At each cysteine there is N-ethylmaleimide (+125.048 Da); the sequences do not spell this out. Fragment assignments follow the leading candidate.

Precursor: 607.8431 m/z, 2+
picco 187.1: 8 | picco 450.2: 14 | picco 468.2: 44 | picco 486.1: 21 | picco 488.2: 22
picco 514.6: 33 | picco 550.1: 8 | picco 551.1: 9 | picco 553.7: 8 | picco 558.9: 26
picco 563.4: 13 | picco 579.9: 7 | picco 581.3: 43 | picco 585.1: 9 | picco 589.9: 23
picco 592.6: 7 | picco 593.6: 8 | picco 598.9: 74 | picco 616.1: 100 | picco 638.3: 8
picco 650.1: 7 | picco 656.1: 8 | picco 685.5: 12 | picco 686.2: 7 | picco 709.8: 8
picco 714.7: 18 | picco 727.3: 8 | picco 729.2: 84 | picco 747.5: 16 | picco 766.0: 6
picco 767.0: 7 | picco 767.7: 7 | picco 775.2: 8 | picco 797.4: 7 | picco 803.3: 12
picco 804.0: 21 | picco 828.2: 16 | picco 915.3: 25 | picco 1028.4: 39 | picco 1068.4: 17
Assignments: 488.2 is y3 +CIK | 616.1 is y5 +GA | 729.2 is y6 +L | 828.2 is y7 +V | 915.3 is y8 +S | 1028.4 is y9 +L | 514.6 is y9^2 | 187.1 is b2 +SV | 486.1 is b5 +LSV | 656.1 is b7 +LG | 727.3 is b8 +A | 1068.4 is b10 +CI | 638.3 is b7-18 | 598.9 is p-18^2
Putative peptide: SVLSVLGACIK
P(correct): 0.99
Modified residues: only the fixed ones
Theoretical neutral mass: 1213.6740 Da
Intensity explained: 57%
Bonds covered: 8 of 10
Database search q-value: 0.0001
Order taken from the database: S1-V2, C9-I10

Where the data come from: The protease here was trypsin. Instrument: Orbitrap Fusion Lumos; fragmentation: CID. Fragment m/z values are accurate only to about 0.5.